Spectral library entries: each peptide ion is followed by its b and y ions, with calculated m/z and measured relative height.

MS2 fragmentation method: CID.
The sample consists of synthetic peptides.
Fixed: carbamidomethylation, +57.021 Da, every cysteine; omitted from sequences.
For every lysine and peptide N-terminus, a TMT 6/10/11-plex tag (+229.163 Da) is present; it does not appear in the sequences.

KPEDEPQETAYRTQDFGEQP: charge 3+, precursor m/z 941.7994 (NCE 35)
464.779: 45.8 <b4 2+>, 529.300: 12.5 <b5 2+>, 577.262: 8.3 <y5>, 577.827: 4.2 <b6 2+>, 587.428: 8.3 <b1>, 641.856: 4.2 <b7 2+>, 706.377: 12.5 <b8 2+>, 706.826: 8.3 <y12 2+>
756.901: 12.5 <b9 2+>, 771.347: 4.2 <y13 2+>, 792.419: 20.8 <b10 2+>, 813.523: 8.3 <b3>, 820.347: 8.3 <y7>, 835.376: 12.5 <y14 2+>, 873.951: 20.8 <b11 2+>, 883.903: 8.3 <y15 2+>
921.395: 16.7 <y8>, 928.550: 12.5 <b4>, 952.002: 8.3 <b12 2+>, 1002.526: 12.5 <b13 2+>, 1057.593: 8.3 <b5>, 1066.555: 20.8 <b14 2+>, 1077.496: 8.3 <y9>, 1124.068: 50.0 <b15 2+>
1154.646: 8.3 <b6>, 1197.603: 37.5 <b16 2+>, 1226.113: 20.8 <b17 2+>, 1240.559: 8.3 <y10>, 1290.635: 100.0 <b18 2+>, 1311.596: 4.2 <y11>, 1354.664: 58.3 <b19 2+>, 1412.644: 4.2 <y12>
1766.798: 4.2 <y15>, 1895.841: 8.3 <y16>

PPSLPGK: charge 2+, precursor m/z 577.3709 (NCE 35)
327.223: 2.0 <b1>, 376.276: 13.0 <y1>, 414.263: 1.0 <y6 2+>, 433.297: 3.0 <y2>, 511.308: 15.0 <b3>, 530.350: 100.0 <y3>, 624.392: 48.0 <b4>, 643.434: 10.0 <y4>
721.445: 1.0 <b5>, 730.466: 8.0 <y5>, 778.466: 4.0 <b6>, 827.519: 49.0 <y6>

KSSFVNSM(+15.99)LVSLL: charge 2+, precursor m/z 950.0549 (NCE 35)
561.340: 9.8 <b6 2+>, 587.428: 3.3 <b1>, 604.856: 9.8 <b7 2+>, 678.373: 29.5 <b8 2+>, 734.915: 96.7 <b9 2+>, 761.492: 3.3 <b3>, 784.450: 100.0 <b10 2+>, 827.966: 85.3 <b11 2+>
884.508: 18.0 <b12 2+>, 908.561: 11.5 <b4>, 1007.629: 11.5 <b5>, 1121.672: 6.6 <b6>, 1208.704: 3.3 <b7>, 1355.739: 3.3 <b8>, 1468.823: 1.6 <b9>

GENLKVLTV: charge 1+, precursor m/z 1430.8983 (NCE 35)
416.234: 1.0 <b2>, 530.277: 5.0 <b3>, 643.361: 7.0 <b4>, 788.544: 8.0 <y5>, 901.628: 4.0 <y6>, 1000.619: 99.0 <b5>, 1015.671: 10.0 <y7>, 1099.688: 100.0 <b6>
1144.714: 3.0 <y8>, 1212.772: 99.0 <b7>, 1313.819: 49.0 <b8>

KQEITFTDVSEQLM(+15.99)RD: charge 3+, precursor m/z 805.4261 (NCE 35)
422.768: 26.3 <b3 2+>, 479.310: 10.5 <b4 2+>, 529.834: 21.1 <b5 2+>, 603.368: 15.8 <b6 2+>, 653.892: 15.8 <b7 2+>, 678.324: 5.3 <y5>, 711.406: 100.0 <b8 2+>, 760.940: 63.1 <b9 2+>
785.875: 15.8 <y13 2+>, 868.977: 15.8 <b11 2+>, 894.399: 10.5 <y7>, 933.006: 15.8 <b12 2+>, 989.549: 10.5 <b13 2+>, 993.467: 15.8 <y8>, 1108.494: 5.3 <y9>, 1209.542: 5.3 <y10>

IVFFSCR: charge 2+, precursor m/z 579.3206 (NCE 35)
175.119: 10.0 <y1>, 335.150: 3.0 <y2>, 343.254: 57.0 <b1>, 422.182: 7.0 <y3>, 442.323: 50.0 <b2>, 569.250: 43.0 <y4>, 589.391: 47.0 <b3>, 716.318: 46.0 <y5>
736.460: 45.0 <b4>, 815.387: 100.0 <y6>, 823.492: 36.0 <b5>, 983.522: 19.0 <b6>

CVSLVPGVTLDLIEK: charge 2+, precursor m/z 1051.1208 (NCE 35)
376.276: 7.0 <y1>, 390.201: 4.0 <b1>, 489.269: 6.0 <b2>, 505.318: 5.0 <y2>, 576.301: 11.0 <b3>, 618.402: 3.0 <y3>, 689.385: 34.0 <b4>, 731.486: 18.0 <y4>
788.454: 70.0 <b5>, 846.513: 20.0 <y5>, 885.507: 1.0 <b6>, 942.528: 2.0 <b7>, 959.597: 5.0 <y6>, 1041.596: 25.0 <b8>, 1060.645: 5.0 <y7>, 1142.644: 1.0 <b9>
1159.714: 2.0 <y8>, 1216.735: 4.0 <y9>, 1255.728: 13.0 <b10>, 1313.788: 100.0 <y10>, 1370.755: 13.0 <b11>, 1412.856: 11.0 <y11>, 1483.839: 2.0 <b12>, 1525.940: 3.0 <y12>
1596.923: 3.0 <b13>, 1612.972: 8.0 <y13>, 1712.041: 2.0 <y14>, 1725.966: 4.0 <b14>